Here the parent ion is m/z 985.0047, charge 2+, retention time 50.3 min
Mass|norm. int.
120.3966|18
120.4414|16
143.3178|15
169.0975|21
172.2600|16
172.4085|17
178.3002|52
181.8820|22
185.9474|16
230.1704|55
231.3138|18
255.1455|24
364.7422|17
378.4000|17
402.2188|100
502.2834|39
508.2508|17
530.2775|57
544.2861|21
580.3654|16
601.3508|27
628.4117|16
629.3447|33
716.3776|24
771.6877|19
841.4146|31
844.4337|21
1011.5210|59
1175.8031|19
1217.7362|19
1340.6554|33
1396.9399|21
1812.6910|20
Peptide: (tmt)-GDQVSQNGLPAEQGSPR
Conf.: near certain, 99%
Chemical formula: C78[13C]4H134N25[15N]O30; Monoisotopic mass: 1967.9864 Da; Bond coverage: 8 of 16; Measured neutral mass: 1967.995 Da; Order taken from the database: G1-D2, G8-L9, P10-E12, Q13-R17
Fragment annotation: 402.2188 -> b2, 1011.5210 -> y10, 530.2775 -> b3, 230.1704 -> tag ion, 502.2834 -> a3, 1340.6554 -> y13, 629.3447 -> b4, 841.4146 -> y8, 601.3508 -> a4, 255.1455 -> y2-NH3, 716.3776 -> b5, 544.2861 -> y5, 844.4337 -> b6, 169.0975 -> int PA

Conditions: Source species: Mus musculus. Experimental condition: material: spinal cord, Triton X-100 insoluble fraction; extract: 0.5% Triton X-100 insoluble fraction. The digestion used trypsin. MS/MS acquired on Orbitrap Fusion Lumos.